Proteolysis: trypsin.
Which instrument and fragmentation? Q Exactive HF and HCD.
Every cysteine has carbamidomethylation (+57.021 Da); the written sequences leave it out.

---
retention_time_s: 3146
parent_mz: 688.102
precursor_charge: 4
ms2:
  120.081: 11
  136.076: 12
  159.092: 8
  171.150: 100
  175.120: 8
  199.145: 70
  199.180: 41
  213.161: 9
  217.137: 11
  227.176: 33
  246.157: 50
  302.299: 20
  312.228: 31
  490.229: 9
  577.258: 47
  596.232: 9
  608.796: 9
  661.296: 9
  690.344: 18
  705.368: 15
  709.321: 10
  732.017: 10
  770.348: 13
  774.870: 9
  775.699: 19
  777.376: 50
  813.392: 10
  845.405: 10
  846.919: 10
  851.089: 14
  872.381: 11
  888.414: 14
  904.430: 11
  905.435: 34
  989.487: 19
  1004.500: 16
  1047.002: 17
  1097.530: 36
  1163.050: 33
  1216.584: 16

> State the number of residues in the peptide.
Residue count: 25.

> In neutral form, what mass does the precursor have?
2748.379 Da, i.e. (m/z − 1.00728) × 4.

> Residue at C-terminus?
Residue: arginine (R).

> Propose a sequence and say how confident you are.
VVLLMTDGIDHPKNPDVQSISEDAR - high

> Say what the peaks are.
171.150 = a2, 199.145 = b2, 777.376 = y7, 246.157 = y2, 577.258 = y5, 199.180 = internal-LL-CO, 1097.530 = y20++, 905.435 = y8, 1163.050 = y21++, 227.176 = internal-LL, 312.228 = b3, 989.487 = y18++, 775.699 = y21+++, 690.344 = y6, 1047.002 = y19++, 1004.500 = y9, 1216.584 = y11, 851.089 = y23+++, 888.414 = y8-NH3, 904.430 = y16++, 813.392 = y22+++, 846.919 = y15++, 732.017 = y20+++, 608.796 = y11++, 213.161 = internal-VL, 490.229 = y4, 175.120 = y1

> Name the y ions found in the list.
y1, y2, y4, y5, y6, y7, y8, y9, y11, y15, y16, y18, y19, y20, y21, y22 and y23.

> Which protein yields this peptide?
Collagen alpha-1(XXVIII) chain (COL28A1, Q2UY09), residues 155 to 179.